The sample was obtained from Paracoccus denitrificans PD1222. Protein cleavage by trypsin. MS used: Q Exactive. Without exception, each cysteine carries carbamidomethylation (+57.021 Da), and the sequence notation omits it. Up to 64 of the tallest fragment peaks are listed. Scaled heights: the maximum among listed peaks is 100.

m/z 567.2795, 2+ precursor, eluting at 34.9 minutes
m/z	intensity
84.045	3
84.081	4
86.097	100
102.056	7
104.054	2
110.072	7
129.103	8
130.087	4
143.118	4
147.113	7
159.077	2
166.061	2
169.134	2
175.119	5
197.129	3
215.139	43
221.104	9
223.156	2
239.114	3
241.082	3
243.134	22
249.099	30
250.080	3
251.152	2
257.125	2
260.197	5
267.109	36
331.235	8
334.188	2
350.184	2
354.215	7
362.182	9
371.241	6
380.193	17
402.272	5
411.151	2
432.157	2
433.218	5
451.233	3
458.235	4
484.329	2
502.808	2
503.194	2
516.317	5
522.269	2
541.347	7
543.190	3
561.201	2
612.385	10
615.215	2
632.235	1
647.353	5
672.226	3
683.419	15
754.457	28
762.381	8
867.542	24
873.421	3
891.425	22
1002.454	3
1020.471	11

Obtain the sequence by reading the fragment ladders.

With a charge of 2+, the precursor at m/z 567.2795 amounts to 1132.544 Da as a neutral molecule.

The y series goes from the C-terminus, and its starting value is water plus a proton (19.018):
y1 147.113: +128.095 = K
y2 260.197: +113.084 = L/I
y3 331.235: +71.038 = A
y4 402.272: +71.037 = A
y5 516.317: +114.045 = N
y6 647.353: +131.036 = M
y7 762.381: +115.028 = D
y8 891.425: +129.044 = E
y9 1020.471: +129.046 = E
End of the y ladder to MH+: 113.08 = L/I

IEEDMNAALK is the matched peptide, and its calculated mass is 1132.543 Da. The ladders do not distinguish L from I.

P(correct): 99%
Fragment assignments:
84.045 → E-H2O immonium
84.081 → K-NH3 immonium
86.097 → L/I immonium
102.056 → E immonium
104.054 → M immonium
129.103 → y1-H2O
130.087 → y1-NH3
147.113 → y1
215.139 → a2
243.134 → b2
257.125 → internal NAA
260.197 → y2
331.235 → y3
402.272 → y4
432.157 → internal DMNA
516.317 → y5
647.353 → y6
762.381 → y7
873.421 → y8-H2O
891.425 → y8
1002.454 → y9-H2O
1020.471 → y9
Probably mixed in: EHLAAAGIPVR [z=2] - y1 175.119, b2 267.109, y3 371.241, b3 380.193, b4 451.233, b5 522.269, y5 541.347, y6 612.385, y7 683.419, y8 754.457, y9 867.542